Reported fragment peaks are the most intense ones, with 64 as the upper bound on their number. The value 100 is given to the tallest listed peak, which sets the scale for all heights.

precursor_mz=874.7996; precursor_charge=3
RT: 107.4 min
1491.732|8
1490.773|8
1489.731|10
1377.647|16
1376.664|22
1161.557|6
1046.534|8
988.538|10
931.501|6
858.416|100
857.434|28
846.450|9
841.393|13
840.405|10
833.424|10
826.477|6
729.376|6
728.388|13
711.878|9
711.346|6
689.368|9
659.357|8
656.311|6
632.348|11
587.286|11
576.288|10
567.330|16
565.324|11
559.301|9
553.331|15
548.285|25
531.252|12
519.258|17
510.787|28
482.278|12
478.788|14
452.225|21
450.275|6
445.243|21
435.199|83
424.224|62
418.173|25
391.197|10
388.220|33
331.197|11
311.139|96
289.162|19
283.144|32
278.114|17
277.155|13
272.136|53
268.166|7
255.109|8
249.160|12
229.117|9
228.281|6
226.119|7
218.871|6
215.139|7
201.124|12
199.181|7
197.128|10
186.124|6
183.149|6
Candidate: K[+57.0215]PVALLM[+15.9949]HGLLGSADDWLLMGPSK, 75%; alternatively [+57.0215]-KPVALLM[+15.9949]HGLLGSADDWLLMGPSK, 10%
The fragments leave the site open.
Protein match: Egg-specific protein (693022, Q17219) | Organism: Bombyx mori | Precursor neutral mass: 2621.377 Da
Labelled peaks under the best match: 331.197 (y3 +PSK); 388.220 (y4 +G); 519.258 (y5 +M); 632.348 (y6 +L); 931.501 (y8 +WL); 1046.534 (y9 +D); 1161.557 (y10 +D); 1376.664 (y13 +GSA); 1489.731 (y14 +L); 826.477 (b7); 482.278 (b8^2+ +H); 510.787 (b9^2+ +G); 567.330 (b10^2+ +L); 846.450 (b16^2+); 728.388 (y7-NH3)

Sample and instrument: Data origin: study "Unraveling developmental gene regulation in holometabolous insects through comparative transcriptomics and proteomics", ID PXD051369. Species: Bombyx mori. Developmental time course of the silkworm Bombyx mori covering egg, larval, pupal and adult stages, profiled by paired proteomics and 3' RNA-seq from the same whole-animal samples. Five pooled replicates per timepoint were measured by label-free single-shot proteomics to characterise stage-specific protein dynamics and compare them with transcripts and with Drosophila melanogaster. Experimental condition: material: whole animal; time: egg, freshly laid (white); stage: egg. For digestion, trypsin was used. For these measurements the instrument was Orbitrap Exploris 480 and fragmentation was done by HCD.